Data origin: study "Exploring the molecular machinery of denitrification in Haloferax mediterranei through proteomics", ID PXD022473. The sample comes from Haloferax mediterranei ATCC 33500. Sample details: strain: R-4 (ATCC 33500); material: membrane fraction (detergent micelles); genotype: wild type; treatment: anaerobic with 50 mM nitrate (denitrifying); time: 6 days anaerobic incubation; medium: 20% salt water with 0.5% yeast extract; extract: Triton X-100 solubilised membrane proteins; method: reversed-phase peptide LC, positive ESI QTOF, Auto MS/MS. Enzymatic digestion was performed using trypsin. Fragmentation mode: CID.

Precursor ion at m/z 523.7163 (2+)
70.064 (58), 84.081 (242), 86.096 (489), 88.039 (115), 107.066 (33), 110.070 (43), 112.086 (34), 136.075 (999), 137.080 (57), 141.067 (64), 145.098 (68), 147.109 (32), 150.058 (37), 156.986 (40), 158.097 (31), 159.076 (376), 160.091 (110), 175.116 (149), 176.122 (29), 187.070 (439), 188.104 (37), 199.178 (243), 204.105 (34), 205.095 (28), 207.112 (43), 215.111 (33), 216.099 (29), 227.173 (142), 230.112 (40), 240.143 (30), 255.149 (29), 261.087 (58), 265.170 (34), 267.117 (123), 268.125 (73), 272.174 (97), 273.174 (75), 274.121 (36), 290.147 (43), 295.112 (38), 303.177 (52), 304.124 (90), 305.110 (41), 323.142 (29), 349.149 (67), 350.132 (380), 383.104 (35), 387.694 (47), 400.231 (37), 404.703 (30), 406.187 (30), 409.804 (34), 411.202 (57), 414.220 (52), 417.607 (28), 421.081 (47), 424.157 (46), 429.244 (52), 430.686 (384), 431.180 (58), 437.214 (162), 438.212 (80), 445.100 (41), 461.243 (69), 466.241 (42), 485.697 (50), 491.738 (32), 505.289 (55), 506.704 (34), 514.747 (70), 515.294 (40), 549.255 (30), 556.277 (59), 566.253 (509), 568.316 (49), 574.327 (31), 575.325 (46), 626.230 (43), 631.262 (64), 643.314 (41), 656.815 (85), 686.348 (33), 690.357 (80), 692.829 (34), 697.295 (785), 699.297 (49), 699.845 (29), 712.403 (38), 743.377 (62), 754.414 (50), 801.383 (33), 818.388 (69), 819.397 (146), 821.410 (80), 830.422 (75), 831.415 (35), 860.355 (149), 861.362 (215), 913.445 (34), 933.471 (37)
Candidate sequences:
#1 DAYMEFDR (prob. 99%)
Share of listed intensity explained: 49% | Bond coverage: 6 of 7 | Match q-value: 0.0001 | Species: Haloferax mediterranei | Order not shown by the fragments: D1-A2
Assigned peaks: 175.116 -> y1, 290.147 -> y2, 437.214 -> y3, 566.253 -> y4, 697.295 -> y5, 349.149 -> y5^2, 860.355 -> y6, 430.686 -> y6^2, 187.070 -> b2, 350.132 -> b3, 88.039 -> a1, 159.076 -> a2, 261.087 -> int ME, 267.117 -> int YM-28, 295.112 -> int YM, 112.086 -> immonium R-17, 136.075 -> immonium Y, 176.122 -> y1+i